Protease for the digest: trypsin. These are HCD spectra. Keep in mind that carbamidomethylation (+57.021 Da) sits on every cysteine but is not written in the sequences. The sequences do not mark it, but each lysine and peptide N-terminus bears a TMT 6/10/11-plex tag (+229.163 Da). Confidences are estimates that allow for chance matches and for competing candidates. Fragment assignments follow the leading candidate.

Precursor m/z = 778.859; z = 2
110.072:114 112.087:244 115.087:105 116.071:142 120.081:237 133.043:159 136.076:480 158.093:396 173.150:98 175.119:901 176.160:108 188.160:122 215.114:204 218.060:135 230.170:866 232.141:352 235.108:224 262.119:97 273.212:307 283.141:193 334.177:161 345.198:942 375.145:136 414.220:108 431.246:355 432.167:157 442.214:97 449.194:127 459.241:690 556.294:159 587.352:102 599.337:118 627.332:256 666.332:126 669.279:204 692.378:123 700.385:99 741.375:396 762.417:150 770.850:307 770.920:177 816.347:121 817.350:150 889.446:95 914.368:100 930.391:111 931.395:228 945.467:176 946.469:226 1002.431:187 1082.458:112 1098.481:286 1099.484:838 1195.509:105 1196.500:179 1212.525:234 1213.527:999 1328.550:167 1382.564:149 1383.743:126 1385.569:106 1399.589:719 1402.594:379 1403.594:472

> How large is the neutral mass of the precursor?
1555.703 Da, i.e. (m/z − 1.00728) × 2.

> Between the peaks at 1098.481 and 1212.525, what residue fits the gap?
The two peaks differ by 114.044; this matches asparagine (N), residue mass 114.043.

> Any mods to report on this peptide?
No.

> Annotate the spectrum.
y1 175.119 | y2 232.141 | y4 449.194 | y6 669.279 | y7 816.347 | y8 930.391 | y10 1098.481 | y11 1212.525 | b1 345.198 | b2 459.241 | b3 556.294 | b4 627.332 | b5 741.375 | b7 945.467 | y1-NH3 158.093 | y2-NH3 215.114 | y3-NH3 375.145 | y4-NH3 432.167 | y11-NH3 1195.509 | b2-NH3 442.214 | a2 431.246 | a4 599.337 | int. GC 218.060 | int. NF 262.119 | int. NPA 283.141 | imm(R-NH3) 112.087 | imm(F) 120.081 | imm(C(cam)) 133.043 | imm(Y) 136.076 | cleaved tag 230.170

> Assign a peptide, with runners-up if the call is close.
  DNPANFGYGCGR, probability 0.99

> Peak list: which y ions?
y1, y2, y4, y6, y7, y8, y10 and y11.

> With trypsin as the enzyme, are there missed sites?
No site was missed.

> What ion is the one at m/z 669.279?
m/z 669.279, ion y6, the last 6 residues (GYGCGR), charge 1+.

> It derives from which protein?
Small ribosomal subunit protein mS25 (mRpS25, Q9VY28), residues 125 to 136.